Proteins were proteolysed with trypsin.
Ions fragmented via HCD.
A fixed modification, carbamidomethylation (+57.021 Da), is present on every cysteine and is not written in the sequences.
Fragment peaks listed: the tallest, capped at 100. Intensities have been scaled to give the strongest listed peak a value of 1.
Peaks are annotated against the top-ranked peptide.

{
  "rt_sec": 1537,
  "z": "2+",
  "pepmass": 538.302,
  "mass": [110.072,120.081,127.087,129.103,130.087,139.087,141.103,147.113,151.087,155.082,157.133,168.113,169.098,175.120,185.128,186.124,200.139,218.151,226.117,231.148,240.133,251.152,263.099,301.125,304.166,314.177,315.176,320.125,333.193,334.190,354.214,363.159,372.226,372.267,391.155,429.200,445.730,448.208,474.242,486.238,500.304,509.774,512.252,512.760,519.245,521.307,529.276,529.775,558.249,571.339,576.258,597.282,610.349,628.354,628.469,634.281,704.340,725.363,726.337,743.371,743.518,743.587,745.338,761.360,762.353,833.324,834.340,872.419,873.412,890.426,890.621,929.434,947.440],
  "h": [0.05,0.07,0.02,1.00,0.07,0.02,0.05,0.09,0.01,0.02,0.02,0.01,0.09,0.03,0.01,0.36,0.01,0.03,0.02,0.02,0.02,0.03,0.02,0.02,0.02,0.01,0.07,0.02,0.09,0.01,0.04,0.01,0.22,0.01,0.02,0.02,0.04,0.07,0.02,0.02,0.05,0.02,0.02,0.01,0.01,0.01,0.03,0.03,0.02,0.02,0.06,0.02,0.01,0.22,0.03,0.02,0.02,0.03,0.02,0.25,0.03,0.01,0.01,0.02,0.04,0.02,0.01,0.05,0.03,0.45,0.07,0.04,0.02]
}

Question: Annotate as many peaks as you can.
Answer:
120.081	F immonium
129.103	y1-H2O
130.087	y1-NH3
147.113	y1
168.113	b2-H2O
169.098	b2-NH3
186.124	b2
200.139	y2-H2O
218.151	y2
320.125	int(FDG)
333.193	b3
354.214	y4-H2O
372.226	y4

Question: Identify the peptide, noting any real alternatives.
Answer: {"GKFDGAKGPAK": "fairly confident"}

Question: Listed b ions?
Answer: b2 and b3.

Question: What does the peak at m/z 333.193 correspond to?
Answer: Peak m/z 333.193 -> b3: the first 3 residues (GKF), charge 1+.

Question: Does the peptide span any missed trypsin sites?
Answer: Count: 2. Location: after K2 and K7.

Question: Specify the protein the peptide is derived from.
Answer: High mobility group protein B3 (HMGB3, O15347), residues 164 to 174.